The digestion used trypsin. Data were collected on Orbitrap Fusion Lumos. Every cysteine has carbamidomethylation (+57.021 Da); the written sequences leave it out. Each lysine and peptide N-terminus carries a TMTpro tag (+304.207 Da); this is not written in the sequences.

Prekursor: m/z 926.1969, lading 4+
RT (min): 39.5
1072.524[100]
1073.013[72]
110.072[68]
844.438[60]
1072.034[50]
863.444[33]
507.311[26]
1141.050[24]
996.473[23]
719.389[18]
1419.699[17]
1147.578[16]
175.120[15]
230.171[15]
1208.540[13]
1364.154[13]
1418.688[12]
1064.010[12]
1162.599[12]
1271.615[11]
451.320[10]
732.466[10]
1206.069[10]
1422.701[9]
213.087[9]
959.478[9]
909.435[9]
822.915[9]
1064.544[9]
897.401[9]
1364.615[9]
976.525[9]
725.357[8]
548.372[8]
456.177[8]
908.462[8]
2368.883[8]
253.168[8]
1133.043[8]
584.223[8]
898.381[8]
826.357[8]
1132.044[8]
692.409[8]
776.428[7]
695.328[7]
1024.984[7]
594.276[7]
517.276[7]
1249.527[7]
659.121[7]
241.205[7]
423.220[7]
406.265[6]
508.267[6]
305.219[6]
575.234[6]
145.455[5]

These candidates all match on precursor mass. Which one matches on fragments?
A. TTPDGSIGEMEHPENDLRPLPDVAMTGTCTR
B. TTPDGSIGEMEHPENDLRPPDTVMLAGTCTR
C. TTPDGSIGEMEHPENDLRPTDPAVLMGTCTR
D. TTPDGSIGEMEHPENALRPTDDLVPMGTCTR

TTPDGSIGEMEHPENDLRPLPDVAMTGTCTR, candidate A. Matches (b and y ions) = 17 for A, 13 for B, 12 for C and 10 for D.

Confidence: 0.99
Assigned peaks: 175.12: y1+; 594.28: y5+; 826.36: y7+; 897.40: y8+; 996.47: y9+; 1208.54: y11+; 1418.69: y13+; 844.44: y15++; 1072.03: y19++; 406.27: b1+; 507.31: b2+; 719.39: b4+; 863.44: b6+; 976.53: b7+; 1162.60: b9+; 1422.70: b11+; 959.48: b24+++; 1132.04: y20-NH3++; 213.09: int(PD); 456.18: int(PEND); 725.36: int(PENDLR); 110.07: imm. H; 1419.70: y13+ M+1